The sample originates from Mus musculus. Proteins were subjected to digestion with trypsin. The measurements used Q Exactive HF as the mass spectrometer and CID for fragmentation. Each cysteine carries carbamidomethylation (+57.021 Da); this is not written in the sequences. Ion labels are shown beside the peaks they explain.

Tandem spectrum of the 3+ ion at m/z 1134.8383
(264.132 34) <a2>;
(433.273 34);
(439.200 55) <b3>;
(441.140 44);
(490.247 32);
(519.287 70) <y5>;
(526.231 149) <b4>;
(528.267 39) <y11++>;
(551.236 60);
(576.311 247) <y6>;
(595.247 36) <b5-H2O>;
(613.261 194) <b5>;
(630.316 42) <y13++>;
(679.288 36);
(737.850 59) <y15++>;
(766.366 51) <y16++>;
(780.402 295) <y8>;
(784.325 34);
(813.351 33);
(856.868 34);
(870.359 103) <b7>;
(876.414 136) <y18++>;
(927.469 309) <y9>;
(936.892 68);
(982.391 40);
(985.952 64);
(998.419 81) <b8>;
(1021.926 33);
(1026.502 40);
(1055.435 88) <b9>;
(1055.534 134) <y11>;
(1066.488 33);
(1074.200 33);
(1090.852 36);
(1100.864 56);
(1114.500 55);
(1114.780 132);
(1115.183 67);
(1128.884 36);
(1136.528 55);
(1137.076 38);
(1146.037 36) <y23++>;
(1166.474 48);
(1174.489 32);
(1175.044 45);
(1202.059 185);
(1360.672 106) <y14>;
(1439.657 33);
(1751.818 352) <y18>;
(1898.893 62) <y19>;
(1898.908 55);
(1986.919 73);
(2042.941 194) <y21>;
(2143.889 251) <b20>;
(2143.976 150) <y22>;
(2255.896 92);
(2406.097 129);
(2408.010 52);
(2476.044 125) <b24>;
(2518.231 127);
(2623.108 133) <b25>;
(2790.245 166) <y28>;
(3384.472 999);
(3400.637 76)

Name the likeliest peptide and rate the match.
1. QYFSSPCQGGFTGSFGYGNTGFGAFGFGSSGIR: 98%

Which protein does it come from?
Keratin-associated protein 15-1 (Krtap15-1, Q9QZU5), residues 81 to 113.